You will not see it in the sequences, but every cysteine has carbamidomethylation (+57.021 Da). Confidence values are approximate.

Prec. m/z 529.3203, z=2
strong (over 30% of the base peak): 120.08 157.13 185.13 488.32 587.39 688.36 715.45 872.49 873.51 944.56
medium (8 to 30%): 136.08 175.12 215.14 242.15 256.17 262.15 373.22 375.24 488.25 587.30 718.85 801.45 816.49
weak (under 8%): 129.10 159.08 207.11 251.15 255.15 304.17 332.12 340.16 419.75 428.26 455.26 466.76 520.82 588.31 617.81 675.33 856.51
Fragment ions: {"a2": 157.13, "internal GT": 159.08, "y1": 175.12, "b2": 185.13, "b3": 242.15, "y2": 262.15, "y3": 375.24, "y8-H2O++": 428.26, "y4": 488.32, "precursor-NH3++": 520.82, "y5": 587.39, "y6": 715.45, "y7": 816.49, "y8": 873.51, "y9": 944.56}
Assignment: LAGTQVLLSR 0.99
Chemical formula: C46H84N14O14 | Calculated mass: 1056.6291 Da | Precursor error: -2.9 ppm | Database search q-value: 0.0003 | Neutral mass: 1056.626 Da | Residues the ladder does not order: none
Probably mixed in: AIALTVDTPR (2+), giving b3 256.17, y3 373.22, y4 488.25, y6 688.36, y7 801.45, y8 872.49

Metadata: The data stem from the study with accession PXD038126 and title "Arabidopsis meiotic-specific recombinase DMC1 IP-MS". The biological source of the sample is Arabidopsis thaliana. Sample details: treatment: anti-FLAG immunoprecipitation. Enzymatic digestion was performed using trypsin. Instrument and fragmentation method: Orbitrap Fusion Lumos, HCD.